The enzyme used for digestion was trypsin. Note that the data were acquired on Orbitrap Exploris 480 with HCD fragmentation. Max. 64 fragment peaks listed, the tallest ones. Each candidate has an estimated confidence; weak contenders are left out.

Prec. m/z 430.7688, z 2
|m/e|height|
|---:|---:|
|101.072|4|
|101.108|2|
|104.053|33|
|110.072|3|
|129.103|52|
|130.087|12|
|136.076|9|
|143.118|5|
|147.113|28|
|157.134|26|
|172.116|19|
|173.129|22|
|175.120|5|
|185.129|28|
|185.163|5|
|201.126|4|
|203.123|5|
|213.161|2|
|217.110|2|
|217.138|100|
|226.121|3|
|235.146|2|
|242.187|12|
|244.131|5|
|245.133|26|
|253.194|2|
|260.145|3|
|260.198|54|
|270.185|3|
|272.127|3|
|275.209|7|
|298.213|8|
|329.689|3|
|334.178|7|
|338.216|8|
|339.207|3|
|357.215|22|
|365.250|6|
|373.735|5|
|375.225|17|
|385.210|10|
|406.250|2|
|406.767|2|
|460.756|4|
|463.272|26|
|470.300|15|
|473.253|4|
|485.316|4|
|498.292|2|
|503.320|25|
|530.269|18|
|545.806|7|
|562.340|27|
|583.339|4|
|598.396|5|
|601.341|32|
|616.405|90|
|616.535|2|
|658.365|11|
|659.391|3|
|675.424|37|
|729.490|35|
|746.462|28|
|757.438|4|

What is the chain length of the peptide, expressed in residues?
The peptide is 7 residues long.

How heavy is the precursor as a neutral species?
859.523 Da, found by subtracting 1.00728 from the m/z and multiplying the difference by 2.

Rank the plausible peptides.
MIIKDLK (almost certain)

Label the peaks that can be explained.
101.108,immonium K
104.053,immonium M
129.103,y1-H2O
130.087,y1-NH3
147.113,y1
217.138,a2
235.146,b4-NH3++
242.187,y2-H2O
244.131,internal-KD
245.133,b2
260.198,y2
357.215,y3-H2O
365.250,y6++
375.225,y3
470.300,internal-IIKD
503.320,y4
598.396,y5-H2O
601.341,b5
616.405,y5
729.490,y6
Another precursor seems to contribute: LALVGMKK/2 at m/z 430.28, with b2 185.129, y2 275.209, b3 298.213, y3 406.250, y4 463.272, y5 562.340, y6 675.424, y7 746.462